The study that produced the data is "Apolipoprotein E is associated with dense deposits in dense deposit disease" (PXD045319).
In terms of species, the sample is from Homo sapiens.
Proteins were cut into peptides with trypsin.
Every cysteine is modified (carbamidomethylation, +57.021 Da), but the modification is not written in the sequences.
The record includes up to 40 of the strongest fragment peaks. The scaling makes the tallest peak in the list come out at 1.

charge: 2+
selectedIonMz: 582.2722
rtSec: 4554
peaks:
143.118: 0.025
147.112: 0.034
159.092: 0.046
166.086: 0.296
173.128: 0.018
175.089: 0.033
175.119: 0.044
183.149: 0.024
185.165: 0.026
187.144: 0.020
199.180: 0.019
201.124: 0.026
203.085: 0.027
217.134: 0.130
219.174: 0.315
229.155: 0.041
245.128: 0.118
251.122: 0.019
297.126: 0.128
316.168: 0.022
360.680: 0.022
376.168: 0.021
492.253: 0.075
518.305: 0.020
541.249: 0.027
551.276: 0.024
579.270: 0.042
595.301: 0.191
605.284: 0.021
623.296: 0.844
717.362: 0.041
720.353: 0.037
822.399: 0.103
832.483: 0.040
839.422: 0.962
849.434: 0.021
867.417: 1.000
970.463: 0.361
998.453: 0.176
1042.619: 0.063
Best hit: RFSTMPFMF
Confidence in the match: confident, 99%
Runners-up: none
Chemical formula: C55H78N12O12S2; Monoisotopic mass: 1162.5304 Da; Intensity explained: 80%; Backbone bonds with an ion: 5 of 8; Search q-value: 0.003; Protein: Collagen alpha-5(IV) chain (COL4A5, P29400); Protein positions: 1512-1520; Peptide ends: one end was not made by the enzyme
Fragment ions:
y1: 166.086
y2: 297.126
y4: 541.249
b4: 492.253
b5: 623.296
b6: 720.353
b6++: 360.680
b7: 867.417
b8: 998.453
b5-H2O: 605.284
a5: 595.301
a7: 839.422
a8: 970.463
int PF-CO: 217.134
int PF: 245.128
int MPF: 376.168